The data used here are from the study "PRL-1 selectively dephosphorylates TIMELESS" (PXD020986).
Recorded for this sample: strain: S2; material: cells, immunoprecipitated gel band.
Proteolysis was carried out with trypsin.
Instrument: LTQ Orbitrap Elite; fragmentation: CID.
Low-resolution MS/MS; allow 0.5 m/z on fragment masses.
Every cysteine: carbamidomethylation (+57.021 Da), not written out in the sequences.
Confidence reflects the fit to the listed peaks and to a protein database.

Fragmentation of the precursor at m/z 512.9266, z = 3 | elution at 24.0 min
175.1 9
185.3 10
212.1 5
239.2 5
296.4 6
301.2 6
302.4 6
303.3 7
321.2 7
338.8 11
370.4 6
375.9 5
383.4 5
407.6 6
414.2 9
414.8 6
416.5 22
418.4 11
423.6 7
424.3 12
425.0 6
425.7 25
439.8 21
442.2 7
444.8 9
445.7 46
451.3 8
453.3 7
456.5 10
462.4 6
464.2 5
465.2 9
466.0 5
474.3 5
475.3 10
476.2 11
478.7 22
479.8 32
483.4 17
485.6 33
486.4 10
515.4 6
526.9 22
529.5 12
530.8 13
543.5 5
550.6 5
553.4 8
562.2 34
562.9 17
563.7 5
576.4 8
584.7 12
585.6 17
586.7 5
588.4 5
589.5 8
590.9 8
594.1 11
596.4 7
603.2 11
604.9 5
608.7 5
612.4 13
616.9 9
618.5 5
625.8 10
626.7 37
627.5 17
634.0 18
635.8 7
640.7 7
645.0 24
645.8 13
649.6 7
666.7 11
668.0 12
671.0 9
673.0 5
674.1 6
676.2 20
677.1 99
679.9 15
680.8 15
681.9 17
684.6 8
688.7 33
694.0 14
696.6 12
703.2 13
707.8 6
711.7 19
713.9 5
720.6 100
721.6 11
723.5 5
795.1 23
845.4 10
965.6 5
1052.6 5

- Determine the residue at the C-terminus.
  The residue is arginine (R).

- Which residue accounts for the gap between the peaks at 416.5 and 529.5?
  Subtraction gives 113.0, which matches the residue mass of leucine or isoleucine (L/I) (113.1).

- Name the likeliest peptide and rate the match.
  PSTQASSSDM(ox)IIKR
Estimated confidence: 0.99
Also possible: none found

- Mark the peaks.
  175.1 y1, 185.3 b2, 303.3 y2, 414.2 b4, 416.5 y3, 439.8 y7++, 483.4 y8++, 485.6 b5, 486.4 b5 M+1, 526.9 y9++, 529.5 y4, 562.2 y10++, 626.7 y11++, 677.1 y12++, 681.9 b13++, 720.6 y13++, 965.6 y8, 1052.6 y9

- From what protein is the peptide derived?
  Period circadian protein (per, P07663), residues 54 to 67.

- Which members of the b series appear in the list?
  b2, b4, b5 and b13.